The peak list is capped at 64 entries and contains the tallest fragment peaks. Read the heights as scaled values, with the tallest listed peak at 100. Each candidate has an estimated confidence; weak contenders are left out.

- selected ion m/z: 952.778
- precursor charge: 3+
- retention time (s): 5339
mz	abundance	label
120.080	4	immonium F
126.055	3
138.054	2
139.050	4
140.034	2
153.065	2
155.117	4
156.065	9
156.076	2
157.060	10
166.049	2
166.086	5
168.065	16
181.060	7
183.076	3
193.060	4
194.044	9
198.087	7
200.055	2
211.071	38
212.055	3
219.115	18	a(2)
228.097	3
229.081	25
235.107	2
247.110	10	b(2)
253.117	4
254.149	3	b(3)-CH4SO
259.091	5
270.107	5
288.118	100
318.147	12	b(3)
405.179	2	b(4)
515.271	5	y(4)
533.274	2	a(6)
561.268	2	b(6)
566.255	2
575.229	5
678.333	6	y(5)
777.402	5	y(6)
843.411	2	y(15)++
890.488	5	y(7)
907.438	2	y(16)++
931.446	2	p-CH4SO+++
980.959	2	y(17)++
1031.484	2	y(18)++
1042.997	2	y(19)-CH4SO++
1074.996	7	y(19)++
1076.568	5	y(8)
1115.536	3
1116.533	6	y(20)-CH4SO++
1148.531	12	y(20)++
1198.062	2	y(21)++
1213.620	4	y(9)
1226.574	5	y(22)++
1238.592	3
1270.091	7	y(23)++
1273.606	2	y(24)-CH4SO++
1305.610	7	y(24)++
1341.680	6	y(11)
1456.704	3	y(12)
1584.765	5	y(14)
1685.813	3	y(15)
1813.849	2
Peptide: M[+15.9949]VASGVFSTM[+15.9949]QTGADGAHWLVYGPWR - 99%
Theoretical neutral mass: 2855.3160 Da; Matched intensity: 35%; Backbone bonds with an ion: 19 of 25; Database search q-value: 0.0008; From protein: Uncharacterized protein (NVIE_011380, A0A060HFH9); Neutral mass: 2855.312 Da; Stretches of unproven order: M1-V2, G13-A14, G16-A17, G23-R26

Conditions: Derived from Nitrososphaera viennensis EN76. Conditions of this sample: strain: EN76; material: membrane protein complex (ammonia monooxygenase band); treatment: DSSO cross-linking; medium: freshwater medium with ammonium chloride and pyruvate, continuous culture; extract: DDM membrane extract, BN-PAGE band 7. Protease: trypsin. Instrument: Q Exactive HF (fragmentation by HCD).